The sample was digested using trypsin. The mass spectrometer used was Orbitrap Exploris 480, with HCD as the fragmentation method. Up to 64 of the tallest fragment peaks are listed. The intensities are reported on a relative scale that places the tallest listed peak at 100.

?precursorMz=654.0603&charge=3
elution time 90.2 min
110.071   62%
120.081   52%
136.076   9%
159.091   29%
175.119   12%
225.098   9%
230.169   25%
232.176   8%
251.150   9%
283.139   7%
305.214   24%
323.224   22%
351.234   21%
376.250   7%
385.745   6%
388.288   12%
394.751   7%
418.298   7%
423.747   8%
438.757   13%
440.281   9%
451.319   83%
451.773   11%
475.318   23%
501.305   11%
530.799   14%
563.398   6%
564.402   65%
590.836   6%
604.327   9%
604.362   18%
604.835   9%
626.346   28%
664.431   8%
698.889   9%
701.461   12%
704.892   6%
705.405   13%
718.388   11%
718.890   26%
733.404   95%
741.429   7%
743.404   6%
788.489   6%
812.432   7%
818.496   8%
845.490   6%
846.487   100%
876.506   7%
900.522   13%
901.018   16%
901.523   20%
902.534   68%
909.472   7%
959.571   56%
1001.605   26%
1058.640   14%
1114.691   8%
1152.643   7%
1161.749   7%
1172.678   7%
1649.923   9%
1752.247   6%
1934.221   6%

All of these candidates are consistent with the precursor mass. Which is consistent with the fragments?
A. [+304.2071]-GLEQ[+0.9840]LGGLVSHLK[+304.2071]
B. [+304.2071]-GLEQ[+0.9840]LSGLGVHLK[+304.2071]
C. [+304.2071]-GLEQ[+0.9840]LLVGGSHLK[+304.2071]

The answer is [+304.2071]-GLEQ[+0.9840]LLVGGSHLK[+304.2071], option C. Matched b and y ions per candidate: 13 for A, 10 for B and 19 for C.

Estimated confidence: 99%
Ions assigned:
* 846.487 = b_5
* 733.404 = b_4
* 451.319 = y_1
* 902.534 = y_6
* 564.402 = y_2
* 110.071 = imm H
* 959.571 = b_6
* 1001.605 = y_7
* 305.214 = cleaved tag
* 475.318 = b_2
* 351.234 = y_3++
* 604.362 = b_3
* 1058.640 = b_7
* 705.405 = a_4
* 701.461 = y_3
* 451.773 = y_6++
* 501.305 = y_7++
* 225.098 = int. SH
* 251.150 = int. HL
* 698.889 = b_11++
* 818.496 = a_5
* 1114.691 = y_8
* 1172.678 = b_9
* 394.751 = y_4++
* 788.489 = y_4
* 385.745 = y_4-H2O++